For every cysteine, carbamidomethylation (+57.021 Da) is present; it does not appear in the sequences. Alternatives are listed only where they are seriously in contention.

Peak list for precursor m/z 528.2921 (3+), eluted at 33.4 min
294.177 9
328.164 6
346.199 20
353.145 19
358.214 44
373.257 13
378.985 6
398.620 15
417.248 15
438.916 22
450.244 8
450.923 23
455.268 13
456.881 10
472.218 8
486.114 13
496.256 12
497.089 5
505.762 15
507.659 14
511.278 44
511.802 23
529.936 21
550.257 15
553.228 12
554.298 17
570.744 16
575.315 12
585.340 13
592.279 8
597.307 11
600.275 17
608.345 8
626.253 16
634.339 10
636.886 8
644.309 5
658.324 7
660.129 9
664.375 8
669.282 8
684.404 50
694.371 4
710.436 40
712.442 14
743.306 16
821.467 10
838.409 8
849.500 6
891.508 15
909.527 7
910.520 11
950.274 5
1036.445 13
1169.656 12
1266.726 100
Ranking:
1. TNTPFLAQHSLVVR [99%]
Modified residues: none
Elemental formula: C71H115N21O20
Monoisotopic mass: 1581.8627 Da
Intensity explained: 42%
Bond coverage: 8 of 13
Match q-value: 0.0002
Source protein: LacI-family transcriptional regulator (CCNA_01020, A0A0H3C5A4)
Protein positions: 318-331
Neutral mass: 1581.854 Da
Order not fixed by the main ion series: T1-N2, A7-Q8, S10-L11, V12-R14
Fragment annotation:
ion	m/z
y3	373.257
y6	710.436
y8	909.527
y8++	455.268
y9++	511.802
y10	1169.656
y10++	585.340
y11	1266.726
y12++	684.404
b9++	505.762
y7-NH3	821.467
y8-H2O	891.508
b11-NH3++	597.307
int PFL	358.214
int LAQH	450.244
int PFLAQH	694.371

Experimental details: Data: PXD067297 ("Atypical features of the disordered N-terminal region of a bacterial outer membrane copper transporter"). organism=Caulobacter vibrioides NA1000. Cleaved with trypsin. Source instrument: timsTOF Pro.